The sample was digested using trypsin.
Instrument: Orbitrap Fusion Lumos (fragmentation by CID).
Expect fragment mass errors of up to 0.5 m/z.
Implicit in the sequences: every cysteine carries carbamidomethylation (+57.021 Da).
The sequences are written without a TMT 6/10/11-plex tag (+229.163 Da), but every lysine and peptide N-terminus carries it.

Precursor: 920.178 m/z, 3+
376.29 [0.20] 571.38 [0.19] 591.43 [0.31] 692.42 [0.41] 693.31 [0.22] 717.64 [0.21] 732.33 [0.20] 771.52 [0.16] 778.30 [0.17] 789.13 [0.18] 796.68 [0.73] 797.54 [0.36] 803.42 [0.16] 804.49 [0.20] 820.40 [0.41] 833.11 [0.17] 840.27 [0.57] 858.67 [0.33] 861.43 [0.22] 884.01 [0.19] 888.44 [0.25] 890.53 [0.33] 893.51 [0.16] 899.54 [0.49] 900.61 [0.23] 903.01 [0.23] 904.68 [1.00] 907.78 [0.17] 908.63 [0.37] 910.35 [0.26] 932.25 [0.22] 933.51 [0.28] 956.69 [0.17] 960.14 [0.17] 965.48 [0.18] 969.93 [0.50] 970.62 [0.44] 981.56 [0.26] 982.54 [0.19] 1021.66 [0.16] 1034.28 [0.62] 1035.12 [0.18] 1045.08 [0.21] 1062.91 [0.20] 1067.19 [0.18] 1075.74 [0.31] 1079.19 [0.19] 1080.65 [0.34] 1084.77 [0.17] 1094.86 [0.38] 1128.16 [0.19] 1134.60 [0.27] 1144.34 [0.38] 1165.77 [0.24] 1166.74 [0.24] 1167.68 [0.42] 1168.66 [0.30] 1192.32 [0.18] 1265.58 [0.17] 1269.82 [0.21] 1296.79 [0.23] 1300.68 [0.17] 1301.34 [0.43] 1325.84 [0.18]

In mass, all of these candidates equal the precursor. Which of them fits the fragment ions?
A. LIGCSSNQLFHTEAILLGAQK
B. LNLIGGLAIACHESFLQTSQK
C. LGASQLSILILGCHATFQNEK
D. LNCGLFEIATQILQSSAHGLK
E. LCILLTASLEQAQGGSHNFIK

Option: B; peptide: LNLIGGLAIACHESFLQTSQK. Count of matched b and y ions: 6 for A, 24 for B, 4 for C, 2 for D and 4 for E.

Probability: 0.99
Annotated peaks:
- y1, 376.29
- y3, 591.43
- y4, 692.42
- y4 13C, 693.31
- y10++, 717.64
- b12++, 732.33
- b13++, 796.68
- y5-NH3, 803.42
- y5, 820.40
- y12++, 833.11
- b14++, 840.27
- b7-NH3, 893.51
- b15-H2O++, 904.68
- y6, 933.51
- b16++, 969.93
- b8 or y15++, 981.56
- b17++, 1034.28
- b18-H2O++, 1075.74
- y7, 1080.65
- b18++, 1084.77
- b9 or y18++, 1094.86
- b19++, 1128.16
- b10, 1165.77
- y8, 1167.68
- y8 13C, 1168.66
- b20++, 1192.32
- y9, 1296.79
- b11, 1325.84